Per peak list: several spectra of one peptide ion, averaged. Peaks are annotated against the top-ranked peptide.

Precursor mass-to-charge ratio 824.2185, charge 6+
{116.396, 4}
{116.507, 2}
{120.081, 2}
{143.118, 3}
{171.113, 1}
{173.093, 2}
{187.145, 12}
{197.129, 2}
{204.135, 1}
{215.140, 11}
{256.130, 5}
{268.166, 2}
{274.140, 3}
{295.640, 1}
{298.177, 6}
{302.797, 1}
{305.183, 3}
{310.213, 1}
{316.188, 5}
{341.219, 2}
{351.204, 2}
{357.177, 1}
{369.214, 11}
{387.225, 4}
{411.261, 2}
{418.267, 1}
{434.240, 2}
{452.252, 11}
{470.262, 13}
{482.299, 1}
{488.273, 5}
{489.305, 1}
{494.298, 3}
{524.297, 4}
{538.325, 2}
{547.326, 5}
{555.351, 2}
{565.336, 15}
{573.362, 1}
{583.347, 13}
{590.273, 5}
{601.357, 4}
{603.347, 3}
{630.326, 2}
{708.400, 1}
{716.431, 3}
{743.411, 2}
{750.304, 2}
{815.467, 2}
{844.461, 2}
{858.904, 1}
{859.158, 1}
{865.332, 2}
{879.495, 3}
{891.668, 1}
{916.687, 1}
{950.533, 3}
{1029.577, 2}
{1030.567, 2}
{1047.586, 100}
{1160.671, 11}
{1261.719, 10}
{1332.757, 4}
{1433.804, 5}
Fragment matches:
m/z 120.081: immonium F
m/z 143.118: a(2)
m/z 171.113: b(2)
m/z 295.640: y(5)^2+
m/z 590.273: y(5)
m/z 750.304: y(6)
m/z 865.332: y(7)
Likeliest peptide: AVLDHFFSDFTQQLDKAEKDPEEGGMRPNQMVLTSIDC[+57.0215]PTC[+57.0215]GR (toss-up)

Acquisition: organism=Escherichia coli. Fragmentation technique: HCD.